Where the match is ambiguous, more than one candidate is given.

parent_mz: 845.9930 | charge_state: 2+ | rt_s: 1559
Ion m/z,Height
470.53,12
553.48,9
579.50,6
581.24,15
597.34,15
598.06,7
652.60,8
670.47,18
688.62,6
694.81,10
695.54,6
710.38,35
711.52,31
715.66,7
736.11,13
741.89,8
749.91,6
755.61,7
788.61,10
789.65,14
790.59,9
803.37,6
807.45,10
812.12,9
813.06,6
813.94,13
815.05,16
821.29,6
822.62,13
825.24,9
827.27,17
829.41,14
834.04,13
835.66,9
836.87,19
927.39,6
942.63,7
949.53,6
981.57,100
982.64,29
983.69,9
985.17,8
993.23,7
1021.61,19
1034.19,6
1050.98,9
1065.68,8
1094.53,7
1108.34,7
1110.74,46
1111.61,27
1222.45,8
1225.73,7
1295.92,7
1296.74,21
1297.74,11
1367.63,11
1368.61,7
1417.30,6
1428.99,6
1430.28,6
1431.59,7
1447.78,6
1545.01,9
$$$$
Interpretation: IPIAWEPVDVTPIIK
P(correct): 0.99
Modifications: none; Molecular formula: C82H131N17O21; Theoretical neutral mass: 1689.9705 Da; Explained intensity: 51%; Cleavages seen: 9 of 14; Source protein: Isocitrate dehydrogenase [NAD] subunit 2, mitochondrial (LEL_00869, A0A168K7L8); Protein positions: 97-111; Residues whose order the peaks leave open: P2-I3, V8-D9, V10-T11, P12-I14
Peak identities: 981.57 y9; 1110.74 y10; 710.38 b6; 982.64 y9 13C; 1111.61 y10 13C; 1296.74 y11; 836.87 parent-H2O++; 1021.61 b9; 670.47 y6; 581.24 b5; 789.65 y14++; 470.53 y4; 1367.63 y12; 1297.74 y11 13C; 807.45 b7; 553.48 y5-H2O or a5; 1545.01 b14; 652.60 y6-H2O; 1368.61 y12 13C

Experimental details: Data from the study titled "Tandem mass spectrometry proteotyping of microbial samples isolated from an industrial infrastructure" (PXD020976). Peptides were generated by digestion with trypsin. The spectra were recorded on LTQ Orbitrap. Expect fragment mass errors of up to 0.5 m/z.